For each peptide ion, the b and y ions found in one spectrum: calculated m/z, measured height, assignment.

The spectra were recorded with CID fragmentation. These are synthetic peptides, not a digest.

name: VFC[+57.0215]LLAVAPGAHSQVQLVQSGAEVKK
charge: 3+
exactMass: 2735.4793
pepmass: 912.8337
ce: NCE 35
mz: [316.192, 374.276, 407.175, 473.272, 503.319, 520.259, 574.356, 593.843, 618.832, 631.377, 633.343, 643.377, 662.348, 704.380, 707.407, 718.409, 726.377, 750.923, 775.911, 803.448, 819.452, 839.940, 846.468, 854.971, 874.486, 883.481, 896.482, 932.008, 945.536, 967.526, 971.538, 1010.046, 1017.061, 1028.560, 1052.579, 1053.562, 1058.620, 1082.073, 1109.121, 1117.591, 1165.663, 1182.112, 1186.679, 1231.647, 1236.656, 1245.678, 1285.747, 1295.694, 1319.213, 1500.838, 1550.815, 1678.873]
intensity: [2.0, 1.0, 5.0, 2.0, 2.0, 5.0, 2.0, 1.0, 2.0, 3.0, 9.0, 2.0, 3.0, 20.0, 3.0, 5.0, 4.0, 5.0, 12.0, 20.0, 5.0, 7.0, 10.0, 6.0, 18.0, 13.0, 9.0, 100.0, 3.0, 91.0, 6.0, 3.0, 64.0, 11.0, 77.0, 40.0, 3.0, 4.0, 39.0, 3.0, 16.0, 5.0, 1.0, 4.0, 2.0, 6.0, 1.0, 2.0, 2.0, 1.0, 1.0, 1.0]
annotation: ["y6++", "y3", "b3", "y9++", "y4", "b4", "y5", "y11++", "b12++", "y6", "b5", "y12++", "b13++", "b6", "y13++", "y7", "b14++", "y14++", "b15++", "b7", "y15++", "b16++", "y8", "y16++", "b8", "y17++", "b17++", "y18++", "y9", "y19++", "b9", "b19++", "y20++", "b10", "y21++", "b20++", "y10", "b21++", "y22++", "b22++", "y23++", "b23++", "y11", "b24++", "b12", "y24++", "y12", "b25++", "y25++", "y14", "b15", "b16"]

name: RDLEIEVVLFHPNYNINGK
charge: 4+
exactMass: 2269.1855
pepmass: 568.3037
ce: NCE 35
mz: [314.177, 378.698, 385.219, 428.232, 439.563, 460.235, 472.586, 477.766, 505.609, 514.262, 521.616, 528.765, 534.308, 545.304, 548.623, 586.318, 602.299, 607.843, 627.346, 629.332, 658.841, 676.372, 708.367, 756.389, 757.909, 822.410, 855.457, 878.973, 919.463, 954.525]
intensity: [3.0, 14.0, 2.0, 33.0, 2.0, 3.0, 14.0, 44.0, 18.0, 18.0, 1.0, 6.0, 30.0, 3.0, 12.0, 6.0, 100.0, 2.0, 16.0, 1.0, 65.0, 2.0, 76.0, 24.0, 32.0, 18.0, 12.0, 1.0, 2.0, 7.0]
annotation: ["b5++", "b6++", "b3", "b7++", "y11+++", "y8++", "y12+++", "b8++", "y13+++", "b4", "b13+++", "y9++", "b9++", "y5", "y14+++", "y15+++", "y10++", "b10++", "b5", "y16+++", "y11++", "b11++", "y6", "b6", "y13++", "y7", "b7", "y15++", "y8", "b8"]

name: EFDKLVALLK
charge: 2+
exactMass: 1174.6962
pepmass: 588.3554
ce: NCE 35
mz: [260.197, 272.197, 277.118, 317.166, 328.739, 366.700, 373.281, 392.145, 392.786, 402.219, 444.318, 450.300, 458.761, 515.303, 520.240, 523.834, 543.386, 633.324, 656.471, 732.393, 784.565, 803.430, 899.592, 916.514, 1029.598, 1046.661]
intensity: [40.0, 4.0, 9.0, 4.0, 12.0, 13.0, 21.0, 6.0, 40.0, 8.0, 58.0, 38.0, 35.0, 25.0, 16.0, 73.0, 84.0, 41.0, 100.0, 46.0, 40.0, 21.0, 53.0, 27.0, 31.0, 4.0]
annotation: ["y2", "y5++", "b2", "b5++", "y6++", "b6++", "y3", "b3", "y7++", "b7++", "y4", "y8++", "b8++", "b9++", "b4", "y9++", "y5", "b5", "y6", "b6", "y7", "b7", "y8", "b8", "b9", "y9"]

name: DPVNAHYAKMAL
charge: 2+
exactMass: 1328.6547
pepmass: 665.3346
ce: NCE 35
mz: [312.155, 334.180, 426.198, 462.274, 497.235, 498.749, 509.761, 533.312, 559.295, 564.269, 599.787, 607.821, 634.294, 696.375, 797.358, 833.434, 868.395, 904.471, 996.490, 1018.514]
intensity: [2.0, 1.0, 1.0, 3.0, 4.0, 4.0, 3.0, 3.0, 4.0, 11.0, 34.0, 100.0, 6.0, 3.0, 3.0, 5.0, 7.0, 2.0, 4.0, 4.0]
annotation: ["b3", "y3", "b4", "y4", "b5", "b9++", "y9++", "y5", "y10++", "b10++", "b11++", "y11++", "b6", "y6", "b7", "y7", "b8", "y8", "b9", "y9"]

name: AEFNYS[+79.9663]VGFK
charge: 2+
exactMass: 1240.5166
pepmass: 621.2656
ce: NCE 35
mz: [201.087, 294.181, 309.138, 348.155, 351.203, 390.670, 447.691, 450.271, 462.198, 521.226, 585.747, 625.262, 780.333, 891.328, 894.376, 948.350, 1041.444, 1095.418]
intensity: [16.0, 5.0, 1.0, 9.0, 29.0, 2.0, 3.0, 14.0, 11.0, 100.0, 12.0, 1.0, 25.0, 4.0, 29.0, 1.0, 57.0, 2.0]
annotation: ["b2", "y2", "y5++", "b3", "y3", "y6++", "y7++", "y4", "b4", "y8++", "y9++", "b5", "y6", "b7", "y7", "b8", "y8", "b9"]

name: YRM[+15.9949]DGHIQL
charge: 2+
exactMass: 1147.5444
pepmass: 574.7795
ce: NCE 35
mz: [260.160, 320.172, 373.245, 388.661, 445.203, 467.207, 493.248, 509.232, 510.303, 567.325, 582.234, 639.255, 776.314, 829.387, 889.398]
intensity: [10.0, 1.0, 6.0, 14.0, 19.0, 1.0, 1.0, 100.0, 52.0, 7.0, 9.0, 3.0, 22.0, 1.0, 45.0]
annotation: ["y2", "b2", "y3", "b6++", "b7++", "b3", "y8++", "b8++", "y4", "y5", "b4", "b5", "b6", "y7", "b7"]

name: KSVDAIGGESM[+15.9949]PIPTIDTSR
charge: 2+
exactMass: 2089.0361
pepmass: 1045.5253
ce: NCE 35
mz: [363.199, 430.230, 478.226, 501.267, 591.310, 614.351, 671.372, 738.854, 789.410, 857.436, 944.468, 981.478, 999.547, 1091.504, 1146.582, 1233.614, 1301.641, 1362.657, 1419.678, 1476.700, 1589.784, 1612.825, 1660.821, 1727.852]
intensity: [13.2, 15.8, 10.5, 2.6, 7.9, 15.8, 5.3, 2.6, 100.0, 18.4, 7.9, 10.5, 57.9, 15.8, 7.9, 13.2, 39.5, 2.6, 10.5, 31.6, 5.3, 5.3, 15.8, 5.3]
annotation: ["y3", "b4", "y4", "b5", "y5", "b6", "b7", "y14++", "y7", "b9", "b10", "y19++", "y9", "b11", "y10", "y11", "b13", "y12", "y13", "y14", "y15", "b16", "y16", "b17"]

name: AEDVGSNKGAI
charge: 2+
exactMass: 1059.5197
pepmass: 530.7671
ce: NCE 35
mz: [201.087, 203.139, 260.160, 316.114, 388.255, 401.190, 415.182, 429.701, 430.727, 465.220, 472.204, 495.249, 502.298, 559.236, 589.330, 646.352, 673.279, 745.420, 801.374, 858.395, 860.447, 929.432]
intensity: [12.0, 4.0, 3.0, 33.0, 11.0, 1.0, 29.0, 2.0, 6.0, 54.0, 11.0, 3.0, 10.0, 5.0, 18.0, 100.0, 2.0, 20.0, 10.0, 13.0, 35.0, 80.0]
annotation: ["b2", "y2", "y3", "b3", "y4", "b8++", "b4", "b9++", "y9++", "b10++", "b5", "y10++", "y5", "b6", "y6", "y7", "b7", "y8", "b8", "b9", "y9", "b10"]

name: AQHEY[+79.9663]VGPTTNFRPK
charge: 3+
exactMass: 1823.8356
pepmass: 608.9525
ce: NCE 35
mz: [200.103, 244.166, 331.193, 337.162, 355.121, 381.716, 400.267, 404.655, 432.240, 433.166, 466.204, 480.767, 509.277, 532.216, 547.335, 558.812, 582.740, 639.761, 661.378, 680.326, 709.234, 713.295, 744.848, 762.426, 791.346, 808.303, 813.377, 839.872, 863.473, 865.324, 960.526, 1017.548, 1063.424, 1116.616]
intensity: [5.4, 7.6, 2.2, 6.5, 2.2, 8.7, 6.5, 1.1, 3.3, 3.3, 7.6, 31.5, 43.5, 6.5, 21.7, 10.9, 19.6, 2.2, 26.1, 9.8, 8.7, 4.3, 10.9, 26.1, 20.6, 23.9, 100.0, 3.3, 12.0, 29.4, 4.3, 5.4, 2.2, 2.2]
annotation: ["b2", "y2", "y5++", "b3", "b5++", "y6++", "y3", "b6++", "y7++", "b7++", "b4", "y8++", "y9++", "b9++", "y4", "y10++", "b10++", "b11++", "y5", "y11++", "b5", "b12++", "y12++", "y6", "b13++", "b6", "y13++", "b14++", "y7", "b7", "y8", "y9", "b9", "y10"]

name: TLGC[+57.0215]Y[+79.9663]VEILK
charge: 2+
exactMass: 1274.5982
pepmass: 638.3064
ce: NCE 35
mz: [215.139, 260.197, 272.160, 373.281, 432.191, 502.324, 531.240, 587.783, 601.392, 675.221, 774.289, 844.422, 903.332, 1004.452, 1016.416, 1061.474, 1129.500]
intensity: [8.0, 8.0, 2.0, 5.0, 3.0, 9.0, 100.0, 13.0, 8.0, 2.0, 2.0, 13.0, 4.0, 7.0, 9.0, 80.0, 7.0]
annotation: ["b2", "y2", "b3", "y3", "b4", "y4", "y8++", "y9++", "y5", "b5", "b6", "y6", "b7", "y7", "b8", "y8", "b9"]